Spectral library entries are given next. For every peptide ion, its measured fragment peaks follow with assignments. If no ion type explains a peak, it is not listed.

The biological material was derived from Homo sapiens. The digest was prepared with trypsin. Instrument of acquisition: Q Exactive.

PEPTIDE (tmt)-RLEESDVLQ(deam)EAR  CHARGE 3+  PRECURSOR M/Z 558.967
112.087 11 "immonium R-NH3"
158.092 24 "y1-NH3"
175.118 49 "y1"
193.639 10 "b1++"
215.138 7 "internal LE-CO"
229.129 12 "y2-NH3"
230.169 23 "tag ion"
231.097 4 "internal EE-CO"
241.081 7 "internal EE-H2O"
243.133 14 "internal LE"
246.155 52 "y2"
259.092 7 "internal EE"
314.701 9 "b3++"
372.176 4 "internal LEE"
375.197 14 "y3"
379.223 7 "b4++"
422.737 5 "b5++"
471.246 6 "b6-H2O++"
480.252 100 "b6++"
482.327 15 "b2-NH3"
504.240 23 "y4"
529.787 18 "b7++"
586.328 11 "b8++"
611.370 18 "b3-NH3"
617.323 26 "y5"
650.850 4 "b9++"
651.351 5 "b9++ isotope"
716.391 16 "y6"
740.411 9 "b4-NH3"
831.419 5 "y7"
918.448 6 "y8"
942.469 18 "b6-NH3"
959.496 30 "b6"
1058.565 8 "b7"
Posterior probability: 0.99

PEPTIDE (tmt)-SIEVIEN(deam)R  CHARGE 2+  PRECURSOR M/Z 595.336
112.087 11 "immonium R-NH3"
158.092 21 "y1-NH3"
175.118 100 "y1"
201.123 10 "internal EV-CO"
211.107 6 "internal EV-H2O"
229.117 8 "internal EV"
230.170 84 "tag ion"
243.133 13 "internal IE"
273.118 13 "y2-NH3"
289.206 9 "a1"
290.145 35 "y2"
317.201 18 "b1"
342.201 5 "internal IEV"
402.291 9 "a2"
430.285 14 "b2"
531.331 10 "a3"
559.327 76 "b3"
630.400 11 "a4"
631.339 13 "y5"
658.395 47 "b4"
760.380 6 "y6"
771.478 11 "b5"
873.465 6 "y7"
900.520 5 "b6"
Posterior probability: 0.99

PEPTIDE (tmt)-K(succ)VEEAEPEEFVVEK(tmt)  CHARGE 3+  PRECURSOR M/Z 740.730
120.080 54 "immonium F"
183.076 6 "internal EA-H2O"
199.107 50 "internal EP-CO"
201.086 8 "internal EA"
201.122 9 "internal VE-CO"
209.091 10 "internal EP-H2O"
227.102 74 "internal EP"
229.117 9 "internal VE"
230.169 89 "tag ion"
241.081 15 "internal EE-H2O"
249.122 5 "internal EF-CO"
259.091 19 "internal EE"
277.117 8 "internal EF"
338.133 8 "internal EPE-H2O"
343.699 8 "b3++"
356.143 70 "internal EPE"
376.274 98 "y1"
458.279 69 "b1"
487.303 9 "y2-H2O"
503.211 16 "internal PEEF"
505.316 80 "y2"
529.353 11 "a2"
557.347 51 "b2"
604.384 100 "y3"
658.394 10 "a3"
686.389 44 "b3"
703.452 37 "y4"
787.437 19 "a4"
815.430 62 "b4"
850.518 18 "y5"
858.468 11 "a5"
886.468 59 "b5"
979.558 6 "y6"
987.512 20 "a6"
997.498 6 "b6-H2O"
1015.509 86 "b6"
1205.656 7 "y8"
Posterior probability: 0.90

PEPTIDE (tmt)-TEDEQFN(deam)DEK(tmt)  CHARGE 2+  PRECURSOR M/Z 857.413
120.081 12 "immonium F"
230.170 100 "tag ion"
303.223 9 "a1"
331.217 15 "b1"
376.275 65 "y1"
460.260 8 "b2"
505.317 31 "y2"
575.287 34 "b3"
620.345 26 "y3"
704.330 11 "b4"
735.373 15 "y4"
804.396 10 "a5"
832.388 17 "b5"
882.443 7 "y5"
1094.491 6 "b7"
Posterior probability: 0.99

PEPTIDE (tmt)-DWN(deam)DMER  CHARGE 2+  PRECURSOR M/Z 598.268
112.087 14 "immonium R-NH3"
158.092 27 "y1-NH3"
159.091 14 "immonium W"
175.119 100 "y1"
230.170 77 "tag ion"
287.135 13 "y2-NH3"
345.197 46 "b1"
435.201 57 "y3"
503.280 14 "a2"
531.276 14 "b2"
550.228 54 "y4"
646.301 38 "b3"
665.254 13 "y5"
761.328 60 "b4"
851.332 29 "y6"
Posterior probability: 0.99